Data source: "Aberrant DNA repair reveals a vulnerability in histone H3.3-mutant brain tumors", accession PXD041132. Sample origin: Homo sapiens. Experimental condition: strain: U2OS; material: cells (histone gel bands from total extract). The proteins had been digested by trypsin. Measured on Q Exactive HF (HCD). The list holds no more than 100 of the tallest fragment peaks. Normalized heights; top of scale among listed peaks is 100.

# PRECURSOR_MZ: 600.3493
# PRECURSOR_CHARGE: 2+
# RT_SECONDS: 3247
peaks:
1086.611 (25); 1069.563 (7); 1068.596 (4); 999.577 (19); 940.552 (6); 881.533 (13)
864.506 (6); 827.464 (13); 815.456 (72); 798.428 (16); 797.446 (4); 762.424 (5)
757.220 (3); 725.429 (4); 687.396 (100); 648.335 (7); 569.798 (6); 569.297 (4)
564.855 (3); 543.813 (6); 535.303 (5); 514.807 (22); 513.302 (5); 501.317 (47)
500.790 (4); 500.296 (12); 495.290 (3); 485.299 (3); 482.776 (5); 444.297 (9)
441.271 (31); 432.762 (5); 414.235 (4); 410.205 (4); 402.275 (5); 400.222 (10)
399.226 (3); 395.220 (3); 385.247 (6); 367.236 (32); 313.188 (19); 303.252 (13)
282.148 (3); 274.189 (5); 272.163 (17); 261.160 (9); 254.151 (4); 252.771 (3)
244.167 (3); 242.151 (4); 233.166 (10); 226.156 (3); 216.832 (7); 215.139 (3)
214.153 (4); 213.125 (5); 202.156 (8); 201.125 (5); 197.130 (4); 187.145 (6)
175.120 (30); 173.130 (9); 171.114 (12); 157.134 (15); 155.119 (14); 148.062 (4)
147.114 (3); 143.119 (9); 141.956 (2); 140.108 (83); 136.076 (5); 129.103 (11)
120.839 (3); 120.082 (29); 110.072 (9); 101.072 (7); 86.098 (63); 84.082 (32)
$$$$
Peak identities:
- y1+ +R, 175.120
- y2+ +V, 274.189
- y4+ +GL, 444.297
- y5+ +G, 501.317
- y6+ +W, 687.396
- y7+ +Q, 815.456
- y8+ +K[Propionyl], 999.577
- y8++, 500.296
- y9+ +S, 1086.611
- y9++, 543.813
- b2+ +IS, 201.125
- b3+ +K[Propionyl], 385.247
- b4+ +Q, 513.302
- y7-NH3+, 798.428
- y9-H2O+, 1068.596
- y9-NH3++, 535.303
- b3-H2O+, 367.236
- b4-H2O+, 495.290
- a2+, 173.130
- GL-CO internal, 143.119
- GL internal, 171.114
- SK[Propionyl]-CO internal, 244.167
- SK[Propionyl]-H2O internal, 254.151
- SK[Propionyl] internal, 272.163
- K[Propionyl]Q internal, 313.188
- SK[Propionyl]Q internal, 400.222
- imm L/I, 86.098
- imm Q, 101.072
Putative peptide: ISK[Propionyl]QWGGLVR
Certainty: probable
Elemental formula: C55H90N16O14; Monoisotopic mass: 1198.6822 Da; Precursor error: +1.5 ppm; Explained intensity: 55%; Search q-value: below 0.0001; Source protein: Phospholipid scramblase 3 (PLSCR3, Q9NRY6); Location: 236-245; Neutral mass: 1198.684 Da; Order not shown by the fragments: G7-L8